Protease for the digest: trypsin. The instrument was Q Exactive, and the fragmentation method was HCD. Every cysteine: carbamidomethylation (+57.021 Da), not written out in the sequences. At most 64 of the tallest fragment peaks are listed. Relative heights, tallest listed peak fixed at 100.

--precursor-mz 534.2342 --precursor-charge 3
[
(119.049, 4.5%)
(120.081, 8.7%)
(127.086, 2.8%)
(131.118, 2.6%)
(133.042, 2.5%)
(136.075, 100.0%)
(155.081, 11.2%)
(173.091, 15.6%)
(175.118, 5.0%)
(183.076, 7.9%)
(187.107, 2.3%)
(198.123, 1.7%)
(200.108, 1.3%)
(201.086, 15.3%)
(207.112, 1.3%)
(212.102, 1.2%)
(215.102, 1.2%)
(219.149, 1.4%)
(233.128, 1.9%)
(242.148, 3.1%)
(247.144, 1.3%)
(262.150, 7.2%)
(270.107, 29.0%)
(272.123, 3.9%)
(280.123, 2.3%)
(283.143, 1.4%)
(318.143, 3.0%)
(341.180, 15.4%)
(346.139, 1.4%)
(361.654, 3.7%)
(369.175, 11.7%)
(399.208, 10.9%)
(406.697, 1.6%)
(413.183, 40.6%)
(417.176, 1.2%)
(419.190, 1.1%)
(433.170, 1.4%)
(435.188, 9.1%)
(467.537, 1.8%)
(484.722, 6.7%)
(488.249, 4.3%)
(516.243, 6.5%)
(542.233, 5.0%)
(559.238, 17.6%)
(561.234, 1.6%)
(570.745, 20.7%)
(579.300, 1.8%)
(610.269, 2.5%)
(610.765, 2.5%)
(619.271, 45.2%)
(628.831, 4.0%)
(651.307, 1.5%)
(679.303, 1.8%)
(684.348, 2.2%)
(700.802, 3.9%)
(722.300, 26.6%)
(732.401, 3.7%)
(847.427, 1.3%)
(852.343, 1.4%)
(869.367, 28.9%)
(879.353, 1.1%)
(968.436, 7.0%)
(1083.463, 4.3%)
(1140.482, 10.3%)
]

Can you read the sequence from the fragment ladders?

From precursor m/z 534.2342 and charge 3+, the neutral mass comes to 1599.681 Da.

y ladder, starting at 19.018 for water plus a proton, read from the C-terminus:
y1 175.118: +156.100 = R
y2 262.150: +87.032 = S
y3 399.208: +137.058 = H
y4 559.238: +160.030 = C(+57.02)
y5 722.300: +163.062 = Y
y6 869.367: +147.067 = F
y7 968.436: +99.069 = V
y8 1083.463: +115.027 = D
y9 1140.482: +57.019 = G
The gap from the last y ion to the whole peptide (MH+) is 460.21, which corresponds to a gap of unknown composition

So far the sequence reads [gap 460.21]GDVFYCHSR, with masses in place of the unread parts.

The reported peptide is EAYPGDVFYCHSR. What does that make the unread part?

- EAYP: calculated 460.196, observed 460.21
Whole peptide: calculated 1599.678 Da, measured 1599.681.

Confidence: high, 99%
Labelled peaks:
- immonium F, 120.081
- PG-CO internal, 127.086
- immonium C(cam), 133.042
- immonium Y, 136.075
- PG internal, 155.081
- a2, 173.091
- y1, 175.118
- b2-H2O, 183.076
- DV-CO internal, 187.107
- y3^2, 200.108
- b2, 201.086
- DV internal, 215.102
- VF-CO internal, 219.149
- VF internal, 247.144
- y2, 262.150
- PGD internal, 270.107
- GDV internal, 272.123
- y4^2, 280.123
- YPG internal, 318.143
- b3-H2O, 346.139
- y5^2, 361.654
- PGDV internal, 369.175
- y3, 399.208
- y10^3, 413.183
- GDVF internal, 419.190
- YPGD internal, 433.170
- y6^2, 435.188
- y11^3, 467.537
- y7^2, 484.722
- PGDVF internal, 516.243
- y8^2, 542.233
- y4, 559.238
- y9^2, 570.745
- y10-H2O^2, 610.269
- y10-H2O^2 13C, 610.765
- y10^2, 619.271
- PGDVFY internal, 679.303
- y11^2, 700.802
- y5, 722.300
- y6-NH3, 852.343
- y6, 869.367
- y7, 968.436
- y8, 1083.463
- y9, 1140.482